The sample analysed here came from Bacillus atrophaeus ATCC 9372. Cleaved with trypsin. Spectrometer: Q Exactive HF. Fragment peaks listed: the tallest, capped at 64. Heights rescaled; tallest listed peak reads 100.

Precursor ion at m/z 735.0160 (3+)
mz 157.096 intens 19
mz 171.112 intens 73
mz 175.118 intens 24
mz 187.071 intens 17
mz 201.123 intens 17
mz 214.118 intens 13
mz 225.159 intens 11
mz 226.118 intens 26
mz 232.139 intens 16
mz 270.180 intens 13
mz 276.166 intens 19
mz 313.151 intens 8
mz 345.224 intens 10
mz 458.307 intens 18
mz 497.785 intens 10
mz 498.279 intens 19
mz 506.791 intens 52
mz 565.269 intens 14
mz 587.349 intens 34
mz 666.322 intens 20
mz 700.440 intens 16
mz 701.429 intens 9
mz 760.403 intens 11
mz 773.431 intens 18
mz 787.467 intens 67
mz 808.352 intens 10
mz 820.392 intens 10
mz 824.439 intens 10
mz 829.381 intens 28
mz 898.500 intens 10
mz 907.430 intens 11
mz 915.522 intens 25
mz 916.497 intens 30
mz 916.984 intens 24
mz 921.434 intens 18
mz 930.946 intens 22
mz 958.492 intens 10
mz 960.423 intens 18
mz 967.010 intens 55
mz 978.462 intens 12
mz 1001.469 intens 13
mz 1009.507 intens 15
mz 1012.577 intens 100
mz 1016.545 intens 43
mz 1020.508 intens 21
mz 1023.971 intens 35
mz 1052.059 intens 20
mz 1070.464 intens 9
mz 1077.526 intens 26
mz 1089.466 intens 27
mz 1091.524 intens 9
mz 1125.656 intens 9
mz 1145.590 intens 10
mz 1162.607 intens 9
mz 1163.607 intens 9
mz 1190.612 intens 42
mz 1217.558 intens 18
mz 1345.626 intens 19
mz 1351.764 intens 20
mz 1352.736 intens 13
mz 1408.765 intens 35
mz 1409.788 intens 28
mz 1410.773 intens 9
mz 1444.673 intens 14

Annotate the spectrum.
y1 +R 175.118 | y4 +FQD 565.269 | y5 +T 666.322 | y6 +Y 829.381 | y7 +M 960.423 | y8 +E 1089.466 | y9 +K 1217.558 | y10 +Q 1345.626 | y11 +V 1444.673 | y15 2+ 930.946 | y17 2+ +GE 1023.971 | b2 +GV 157.096 | b3 +G 214.118

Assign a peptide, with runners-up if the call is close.
GVGESTDIVQKEMYTFQDR (0.99)
Another precursor seems to contribute: VAVTGQTHGPELPQSIELIGR, charge 3, m/z 734.73; its peaks: b2 171.112 | y2 232.139 | b3 270.180 | y3 345.224 | y4 458.307 | y5 587.349 | y7 787.467 | y8 915.522 | y9 1012.577 | b11 1077.526 | y10 1125.656 | b12 1190.612